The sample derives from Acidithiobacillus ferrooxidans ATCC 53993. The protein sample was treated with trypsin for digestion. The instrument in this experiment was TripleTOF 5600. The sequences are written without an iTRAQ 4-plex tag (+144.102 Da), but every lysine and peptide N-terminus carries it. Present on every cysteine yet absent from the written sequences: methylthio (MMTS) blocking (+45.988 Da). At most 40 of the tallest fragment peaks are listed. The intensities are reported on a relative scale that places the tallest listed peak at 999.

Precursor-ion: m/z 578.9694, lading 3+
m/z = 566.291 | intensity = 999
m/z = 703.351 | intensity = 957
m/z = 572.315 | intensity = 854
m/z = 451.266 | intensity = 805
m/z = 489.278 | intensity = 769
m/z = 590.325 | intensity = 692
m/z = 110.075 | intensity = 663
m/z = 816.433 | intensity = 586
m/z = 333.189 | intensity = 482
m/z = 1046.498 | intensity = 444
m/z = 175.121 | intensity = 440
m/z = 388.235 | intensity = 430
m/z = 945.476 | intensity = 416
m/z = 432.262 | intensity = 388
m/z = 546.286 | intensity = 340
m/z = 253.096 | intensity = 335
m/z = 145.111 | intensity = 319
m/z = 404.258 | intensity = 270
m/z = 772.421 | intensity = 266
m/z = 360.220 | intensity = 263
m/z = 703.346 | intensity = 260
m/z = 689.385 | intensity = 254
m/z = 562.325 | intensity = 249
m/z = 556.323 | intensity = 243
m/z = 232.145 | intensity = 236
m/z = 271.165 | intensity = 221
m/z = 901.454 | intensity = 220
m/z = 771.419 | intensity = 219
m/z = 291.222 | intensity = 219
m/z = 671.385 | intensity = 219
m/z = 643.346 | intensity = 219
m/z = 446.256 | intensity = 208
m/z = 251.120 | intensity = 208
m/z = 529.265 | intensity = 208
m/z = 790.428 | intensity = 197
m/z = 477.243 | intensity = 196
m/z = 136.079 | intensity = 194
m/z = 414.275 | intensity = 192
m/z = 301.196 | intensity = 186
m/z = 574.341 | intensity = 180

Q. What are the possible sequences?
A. {"STVGTVTEIHDYLR": "99%"}

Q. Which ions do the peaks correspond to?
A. 145.11 [whole tag] | 175.12 [y_1] | 232.15 [b_1] | 333.19 [b_2] | 404.26 [a_3] | 432.26 [b_3] | 451.27 [y_3] | 489.28 [b_4] | 566.29 [y_4] | 572.32 [b_5-H2O] | 590.33 [b_5] | 671.39 [b_6-H2O] | 689.39 [b_6] | 703.35 [y_5] | 772.42 [b_7-H2O] | 790.43 [b_7] | 816.43 [y_6] | 945.48 [y_7]

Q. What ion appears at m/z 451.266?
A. The signal at m/z 451.266 corresponds to y_3, namely the last 3 residues (YLR), charge 1+.

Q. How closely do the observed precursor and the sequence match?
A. We calculate m/z 578.9763, so the error is -11.9 ppm.

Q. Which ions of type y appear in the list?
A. y1, y3, y4, y5, y6 and y7.

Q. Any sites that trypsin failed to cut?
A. No, none.